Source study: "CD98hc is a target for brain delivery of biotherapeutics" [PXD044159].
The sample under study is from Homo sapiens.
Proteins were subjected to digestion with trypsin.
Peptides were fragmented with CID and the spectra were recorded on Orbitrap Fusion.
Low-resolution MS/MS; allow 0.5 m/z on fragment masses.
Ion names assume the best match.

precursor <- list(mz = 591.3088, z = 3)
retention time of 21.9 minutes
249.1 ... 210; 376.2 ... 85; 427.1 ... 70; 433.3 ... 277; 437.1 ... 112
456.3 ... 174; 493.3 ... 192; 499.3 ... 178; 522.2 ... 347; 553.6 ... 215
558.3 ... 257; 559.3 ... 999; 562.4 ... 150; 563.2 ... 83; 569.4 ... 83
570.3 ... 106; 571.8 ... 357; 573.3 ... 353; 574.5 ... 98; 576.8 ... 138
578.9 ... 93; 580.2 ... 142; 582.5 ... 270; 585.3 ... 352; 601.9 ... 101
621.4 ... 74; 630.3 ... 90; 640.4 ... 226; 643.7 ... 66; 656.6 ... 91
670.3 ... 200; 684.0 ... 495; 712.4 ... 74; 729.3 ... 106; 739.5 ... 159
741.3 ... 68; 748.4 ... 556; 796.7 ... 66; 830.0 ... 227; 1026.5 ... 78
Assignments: [(376.2, "y1"), (433.3, "y2"), (562.4, "y3"), (522.2, "y8 2+"), (571.8, "y9 2+"), (640.4, "y10 2+"), (684.0, "y11 2+"), (456.3, "y11 3+"), (748.4, "y12 2+"), (830.0, "y13 2+"), (553.6, "y13 3+"), (493.3, "b4"), (630.3, "b5"), (729.3, "b6"), (670.3, "b12 2+"), (1026.5, "y8-NH3"), (739.5, "y12-H2O 2+"), (249.1, "a2"), (585.3, "precursor-H2O 3+")]
Suggested sequence: IYESHVGISSHEGK[TMT6plex] (0.99)
Monoisotopic mass: 1770.9104 Da; Precursor mass error: -3.3 ppm; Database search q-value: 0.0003; Protein's organism: Homo sapiens; Measured neutral mass: 1770.905 Da; Stretches of unproven order: G7-H11